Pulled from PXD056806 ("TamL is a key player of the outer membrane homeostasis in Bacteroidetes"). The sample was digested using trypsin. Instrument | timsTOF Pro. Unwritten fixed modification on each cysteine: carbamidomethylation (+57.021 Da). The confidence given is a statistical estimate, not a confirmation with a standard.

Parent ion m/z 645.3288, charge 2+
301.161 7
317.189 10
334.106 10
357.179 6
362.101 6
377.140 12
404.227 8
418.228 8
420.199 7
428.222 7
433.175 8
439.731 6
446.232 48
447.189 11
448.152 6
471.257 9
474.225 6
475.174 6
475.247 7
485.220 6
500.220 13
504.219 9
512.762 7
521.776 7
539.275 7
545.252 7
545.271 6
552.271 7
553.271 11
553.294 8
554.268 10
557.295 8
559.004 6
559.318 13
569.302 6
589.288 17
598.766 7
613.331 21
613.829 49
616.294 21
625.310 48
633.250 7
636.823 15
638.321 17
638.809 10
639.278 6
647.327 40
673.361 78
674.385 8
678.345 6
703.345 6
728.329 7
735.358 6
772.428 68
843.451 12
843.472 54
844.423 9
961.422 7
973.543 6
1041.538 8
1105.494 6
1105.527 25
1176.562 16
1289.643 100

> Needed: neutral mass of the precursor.
1288.643 Da. Working: subtract the proton mass 1.00728 from the m/z, then multiply by 2.

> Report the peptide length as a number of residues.
It has 12 residues.

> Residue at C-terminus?
It is arginine (R).

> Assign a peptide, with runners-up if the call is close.
1. LADM[+15.9949]AVNIEAAR, 99%

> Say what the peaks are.
317.19 y3, 446.23 y4, 559.32 y5, 673.36 y6, 772.43 y7, 843.47 y8, 1105.53 y10, 553.27 y10 2+, 1176.56 y11, 447.19 b4, 844.42 b8, 428.22 y4-H2O, 500.22 b5-H2O, 553.29 b6-CH4SO, 613.33 precursor-CH4SO 2+, 636.82 precursor-NH3 2+, 1289.64 precursor, 334.11 internal ADM[+15.9949], 357.18 internal NIE, 433.18 internal DM[+15.9949]AV

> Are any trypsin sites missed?
None were missed.

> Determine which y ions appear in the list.
y3, y4, y5, y6, y7, y8, y10 and y11.

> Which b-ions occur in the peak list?
b4 and b8.